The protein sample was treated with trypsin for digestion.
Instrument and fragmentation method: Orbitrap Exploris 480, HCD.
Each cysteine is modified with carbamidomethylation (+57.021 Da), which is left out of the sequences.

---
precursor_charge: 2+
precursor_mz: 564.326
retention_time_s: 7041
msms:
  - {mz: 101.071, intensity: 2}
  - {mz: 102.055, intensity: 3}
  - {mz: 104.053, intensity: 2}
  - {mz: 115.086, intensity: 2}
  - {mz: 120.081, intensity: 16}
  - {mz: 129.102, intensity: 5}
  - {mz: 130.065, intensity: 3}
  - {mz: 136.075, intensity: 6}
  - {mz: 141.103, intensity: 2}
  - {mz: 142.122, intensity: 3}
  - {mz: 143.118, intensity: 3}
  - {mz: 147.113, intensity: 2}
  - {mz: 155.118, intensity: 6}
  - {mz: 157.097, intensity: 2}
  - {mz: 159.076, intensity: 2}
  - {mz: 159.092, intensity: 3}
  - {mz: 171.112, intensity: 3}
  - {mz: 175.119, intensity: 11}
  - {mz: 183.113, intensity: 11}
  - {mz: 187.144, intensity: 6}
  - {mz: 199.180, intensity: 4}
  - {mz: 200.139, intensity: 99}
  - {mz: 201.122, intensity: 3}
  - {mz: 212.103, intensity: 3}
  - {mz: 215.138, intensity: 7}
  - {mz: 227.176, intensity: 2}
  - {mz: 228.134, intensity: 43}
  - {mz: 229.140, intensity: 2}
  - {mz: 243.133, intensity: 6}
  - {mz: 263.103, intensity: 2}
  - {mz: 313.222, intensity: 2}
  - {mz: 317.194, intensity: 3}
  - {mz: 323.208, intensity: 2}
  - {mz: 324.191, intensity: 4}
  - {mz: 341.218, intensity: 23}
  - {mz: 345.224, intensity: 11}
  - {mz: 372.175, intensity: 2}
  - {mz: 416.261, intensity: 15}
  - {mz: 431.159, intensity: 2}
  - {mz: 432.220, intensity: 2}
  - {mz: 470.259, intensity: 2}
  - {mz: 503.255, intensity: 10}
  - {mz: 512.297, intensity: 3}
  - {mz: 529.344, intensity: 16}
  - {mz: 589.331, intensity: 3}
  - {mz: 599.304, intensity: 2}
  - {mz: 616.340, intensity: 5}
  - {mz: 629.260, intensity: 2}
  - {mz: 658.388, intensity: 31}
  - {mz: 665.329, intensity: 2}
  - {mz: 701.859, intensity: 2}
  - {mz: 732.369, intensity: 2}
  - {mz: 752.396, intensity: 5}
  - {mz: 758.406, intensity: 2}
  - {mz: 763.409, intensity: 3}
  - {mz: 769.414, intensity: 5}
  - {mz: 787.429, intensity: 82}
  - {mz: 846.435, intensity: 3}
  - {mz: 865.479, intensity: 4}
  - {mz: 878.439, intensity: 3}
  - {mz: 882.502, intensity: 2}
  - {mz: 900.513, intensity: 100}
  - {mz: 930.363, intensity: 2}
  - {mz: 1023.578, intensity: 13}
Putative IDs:
1. NLLEELAGLR: 0.99
Chemical formula: C49H86N14O16; Cleavages seen: 7 of 9; Protein: Haloacid dehydrogenase hydrolase (RL0258, Q1MMQ4); Position in protein: 91-100; Species: Rhizobium johnstonii; Observed mass: 1126.637 Da; Stretches of unproven order: N1-L2, G8-L9
Peak annotations: 175.119 y1+ +R; 345.224 y3+ +GL; 416.261 y4+ +A; 529.344 y5+ +L; 658.388 y6+ +E; 787.429 y7+ +E; 900.513 y8+ +L; 228.134 b2+ +NL; 341.218 b3+ +L; 470.259 b4+ +E; 599.304 b5+ +E; 769.414 y7-H2O+; 882.502 y8-H2O+; 323.208 b3-H2O+; 324.191 b3-NH3+; 200.139 a2+; 313.222 a3+; 143.118 internal-GL-CO; 171.112 internal-GL; 199.180 internal-LL-CO; 215.138 internal-LE-CO; 227.176 internal-LL; 243.133 internal-LE; 372.175 internal-LEE; 102.055 immonium E
Probable co-eluting peptide: M[Oxidation]PDAPTWDFIADAAR [z=3] - 317.194 y3+; 431.159 b4+; 432.220 y4+; 503.255 y5+; 616.340 y6+; 629.260 b6+; 763.409 y7+; 878.439 y8+; 930.363 b8+